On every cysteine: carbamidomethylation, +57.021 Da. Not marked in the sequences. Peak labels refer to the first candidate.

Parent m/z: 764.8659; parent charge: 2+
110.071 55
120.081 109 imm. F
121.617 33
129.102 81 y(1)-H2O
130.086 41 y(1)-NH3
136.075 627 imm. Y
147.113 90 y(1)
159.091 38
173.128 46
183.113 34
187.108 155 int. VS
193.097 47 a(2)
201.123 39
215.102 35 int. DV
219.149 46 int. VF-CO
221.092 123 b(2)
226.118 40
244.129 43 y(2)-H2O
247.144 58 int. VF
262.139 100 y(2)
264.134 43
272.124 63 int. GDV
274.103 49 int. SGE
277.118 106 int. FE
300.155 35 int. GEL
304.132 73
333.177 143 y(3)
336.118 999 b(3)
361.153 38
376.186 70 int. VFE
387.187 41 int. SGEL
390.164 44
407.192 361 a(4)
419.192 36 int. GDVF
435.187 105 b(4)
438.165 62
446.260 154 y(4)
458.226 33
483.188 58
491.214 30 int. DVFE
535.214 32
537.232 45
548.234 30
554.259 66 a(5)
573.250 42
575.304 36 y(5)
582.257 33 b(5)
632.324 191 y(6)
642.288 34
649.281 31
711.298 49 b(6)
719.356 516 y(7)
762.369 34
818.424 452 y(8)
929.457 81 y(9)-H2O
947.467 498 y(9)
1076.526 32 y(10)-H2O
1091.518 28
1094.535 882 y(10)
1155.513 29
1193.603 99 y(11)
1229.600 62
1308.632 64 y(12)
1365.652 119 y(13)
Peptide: YGDVFEVSGELADK
Posterior probability: 0.99
Intensity explained: 87%
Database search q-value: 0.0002
Measured neutral mass: 1527.717 Da

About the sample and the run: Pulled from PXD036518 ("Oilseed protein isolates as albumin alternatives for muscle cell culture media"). Sample conditions: organism: Brassica napus; material: rapeseed protein isolate; extract: alkaline extraction, acid precipitation, soluble at pH 7.2, ultrafiltration 3 kDa. Proteolytic enzyme: trypsin. The mass spectrometer used was Orbitrap Exploris 480, with HCD as the fragmentation method.